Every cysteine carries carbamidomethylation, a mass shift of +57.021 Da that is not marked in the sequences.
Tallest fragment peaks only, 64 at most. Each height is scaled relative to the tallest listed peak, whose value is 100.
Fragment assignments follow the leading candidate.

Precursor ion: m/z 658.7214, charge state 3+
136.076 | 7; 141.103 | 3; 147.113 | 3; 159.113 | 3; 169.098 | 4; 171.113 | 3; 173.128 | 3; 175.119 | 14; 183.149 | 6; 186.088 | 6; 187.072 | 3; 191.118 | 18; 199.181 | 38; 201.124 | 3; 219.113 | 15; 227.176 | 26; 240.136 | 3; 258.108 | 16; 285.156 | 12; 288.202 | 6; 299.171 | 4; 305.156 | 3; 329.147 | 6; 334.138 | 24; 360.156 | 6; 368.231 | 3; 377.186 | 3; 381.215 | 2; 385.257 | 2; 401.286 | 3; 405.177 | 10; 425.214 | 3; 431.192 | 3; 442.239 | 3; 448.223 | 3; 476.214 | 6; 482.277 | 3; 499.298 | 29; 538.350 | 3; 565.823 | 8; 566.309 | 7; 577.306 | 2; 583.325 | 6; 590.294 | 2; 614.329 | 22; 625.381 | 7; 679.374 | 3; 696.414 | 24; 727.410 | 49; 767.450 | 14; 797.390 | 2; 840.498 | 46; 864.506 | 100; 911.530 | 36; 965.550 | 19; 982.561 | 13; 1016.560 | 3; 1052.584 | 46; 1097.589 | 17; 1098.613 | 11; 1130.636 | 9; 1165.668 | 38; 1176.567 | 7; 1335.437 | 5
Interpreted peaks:
y1 +R: 175.119
y2 +I: 288.202
y3 +I: 401.286
y4 +H: 538.350
y5 +S: 625.381
y7 +AA: 767.450
y8 +P: 864.506
y9 +T: 965.550
y10 +S: 1052.584
y11 +L: 1165.668
b2 +LL: 227.176
b7: 696.414
b7-NH3: 679.374
a2: 199.181
int(PA-CO): 141.103
int(PA): 169.098
int(IG): 171.113
int(LS-CO): 173.128
int(GQ): 186.088
int(LS): 201.124
int(PAA): 240.136
int(NGI): 285.156
int(IGQ): 299.171
int(PAASHI): 577.306
Candidates:
* LLIGQNGILSTPAASHIIR [99%]
PTMs: none
Formula: C88H152N26O25
Precursor mass error: +0.1 ppm
Explained intensity: 47%
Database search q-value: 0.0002
Source protein: Phosphoglucomutase (BJF96_g7742, A0A2J8FEV0)
Observed mass: 1973.142 Da

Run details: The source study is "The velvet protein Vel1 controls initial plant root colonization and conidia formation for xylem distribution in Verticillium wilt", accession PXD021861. This one is from Verticillium dahliae JR2. Sample conditions: strain: JR2; material: mycelium; medium: potato dextrose medium; time: 72 h growth; extract: GFP-Trap affinity pull-down. Proteins were proteolysed with trypsin. Acquisition was done on Q Exactive HF. Fragment peaks have been charge-reduced to 1+ wherever their charge could be determined.